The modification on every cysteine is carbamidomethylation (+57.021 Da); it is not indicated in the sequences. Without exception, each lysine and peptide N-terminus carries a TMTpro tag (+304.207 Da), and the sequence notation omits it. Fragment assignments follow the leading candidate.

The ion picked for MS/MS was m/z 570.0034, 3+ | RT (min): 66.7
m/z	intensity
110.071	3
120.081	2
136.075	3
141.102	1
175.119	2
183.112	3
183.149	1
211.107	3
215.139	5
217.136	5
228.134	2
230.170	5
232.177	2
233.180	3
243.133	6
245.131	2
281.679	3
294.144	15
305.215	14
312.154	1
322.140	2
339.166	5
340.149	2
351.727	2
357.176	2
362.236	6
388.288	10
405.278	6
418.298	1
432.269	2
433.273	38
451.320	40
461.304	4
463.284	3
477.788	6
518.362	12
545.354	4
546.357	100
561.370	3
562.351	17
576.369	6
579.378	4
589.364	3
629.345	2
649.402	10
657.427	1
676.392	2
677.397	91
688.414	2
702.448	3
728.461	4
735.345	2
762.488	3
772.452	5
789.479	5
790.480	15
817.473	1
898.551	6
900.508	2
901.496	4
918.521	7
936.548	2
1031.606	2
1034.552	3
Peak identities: 451.320 is y1+ +K | 579.378 is y2+ +Q | 789.479 is y4+ +N[Ammonia-loss]L | 918.521 is y5+ +E | 1031.606 is y6+ +L | 362.236 is b1+ +G | 433.273 is b2+ +A | 546.357 is b3+ +L | 677.397 is b4+ +M | 790.480 is b5+ +L | 561.370 is y2-H2O+ | 562.351 is y2-NH3+ | 281.679 is y2-NH3++ | 772.452 is y4-NH3+ | 900.508 is y5-H2O+ | 405.278 is a2+ | 518.362 is a3+ | 649.402 is a4+ | 762.488 is a5+ | 183.112 is int. N[Ammonia-loss]L-CO | 211.107 is int. N[Ammonia-loss]L | 215.139 is int. LE-CO | 217.136 is int. LM-CO | 243.133 is int. LE | 245.131 is int. LM | 322.140 is int. LEN[Ammonia-loss]-H2O | 339.166 is int. N[Ammonia-loss]LQ | 340.149 is int. LEN[Ammonia-loss] | 305.215 is whole tag
Leading candidate: GALMLEN[Ammonia-loss]LQK
Confidence: 70%
Alternatives: none
Neutral mass: 1706.988 Da

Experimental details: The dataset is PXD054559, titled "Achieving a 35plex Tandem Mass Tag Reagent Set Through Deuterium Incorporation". Sample species: Homo sapiens. Experimental condition: material: cells. Protease for the digest: trypsin. Fragmentation was done with HCD.